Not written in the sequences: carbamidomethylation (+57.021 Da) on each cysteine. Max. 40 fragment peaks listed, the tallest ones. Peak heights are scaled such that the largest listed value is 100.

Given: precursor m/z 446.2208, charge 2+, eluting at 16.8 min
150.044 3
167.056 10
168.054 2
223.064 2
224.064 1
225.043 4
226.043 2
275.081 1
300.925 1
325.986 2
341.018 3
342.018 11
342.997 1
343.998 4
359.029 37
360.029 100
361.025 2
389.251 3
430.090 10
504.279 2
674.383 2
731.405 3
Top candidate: CGGIDK[+86.0368]R 0.40; else anything else 0.60
Neutral mass: 890.427 Da
Identified fragments: y2 389.251, y6 731.405, y3 504.279, y5 674.383, b3 275.081

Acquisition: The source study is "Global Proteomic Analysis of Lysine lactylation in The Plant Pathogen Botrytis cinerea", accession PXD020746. Mycelia grown in YEPD, lysed in urea buffer, TCA/acetone precipitated, trypsin digested, high-pH reverse-phase fractionated, anti-lactyllysine immunoaffinity enriched; nanoLC C18 reversed-phase, Q Exactive Orbitrap data-dependent MS/MS. Conditions of this sample: organism: Botrytis cinerea; strain: B05.10; material: mycelium; genotype: wild type; medium: YEPD; extract: anti-lactyllysine enriched tryptic peptides. Protease: trypsin. Note that the data were acquired on Q Exactive HF with HCD fragmentation.